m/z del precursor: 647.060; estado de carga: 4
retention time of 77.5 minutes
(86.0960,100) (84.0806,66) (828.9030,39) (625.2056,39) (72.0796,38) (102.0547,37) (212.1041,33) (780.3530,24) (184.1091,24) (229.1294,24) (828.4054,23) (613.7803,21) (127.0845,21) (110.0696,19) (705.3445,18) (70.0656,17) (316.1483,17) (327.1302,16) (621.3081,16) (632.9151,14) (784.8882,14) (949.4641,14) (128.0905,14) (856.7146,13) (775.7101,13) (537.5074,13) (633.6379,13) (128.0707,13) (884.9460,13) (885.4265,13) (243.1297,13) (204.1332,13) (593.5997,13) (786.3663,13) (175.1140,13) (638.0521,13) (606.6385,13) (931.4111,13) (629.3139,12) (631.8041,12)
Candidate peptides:
1) GK[+43.0058]ENTDELSEVITHHFDDISAGK 40%
Neutral mass: 2584.211 Da
Matched peaks:
(86.0960,100)[immonium L/I] (84.0806,66)[immonium K-NH3] (828.9030,39)[y15²⁺+i] (625.2056,39)[?] (72.0796,38)[immonium V] (102.0547,37)[immonium E] (212.1041,33)[b2-NH3] (780.3530,24)[?] (184.1091,24)[?] (229.1294,24)[b2] (828.4054,23)[y15²⁺] (613.7803,21)[?] (127.0845,21)[?] (110.0696,19)[immonium H] (705.3445,18)[y7] (70.0656,17)[?] (316.1483,17)[int. SEV] (327.1302,16)[?] (621.3081,16)[?] (632.9151,14)[?] (784.8882,14)[y14²⁺] (949.4641,14)[y17²⁺] (128.0905,14)[?] (856.7146,13)[?] (775.7101,13)[?] (537.5074,13)[?] (633.6379,13)[?] (128.0707,13)[?] (884.9460,13)[y16²⁺] (885.4265,13)[?] (243.1297,13)[?] (204.1332,13)[y2] (593.5997,13)[?] (786.3663,13)[y21³⁺] (175.1140,13)[?] (638.0521,13)[?] (606.6385,13)[?] (931.4111,13)[?] (629.3139,12)[?] (631.8041,12)[?]

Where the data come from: Sample origin: Haloferax mediterranei ATCC 33500. Experimental condition: strain: R-4 (ATCC 33500); material: membrane fraction (detergent micelles); genotype: wild type; treatment: anaerobic with 50 mM nitrate (denitrifying); time: 6 days anaerobic incubation; medium: 20% salt water with 0.5% yeast extract; extract: Triton X-100 solubilised membrane proteins; method: reversed-phase peptide LC, positive ESI QTOF, Auto MS/MS. Protein cleavage by trypsin. Spectra were acquired by CID fragmentation.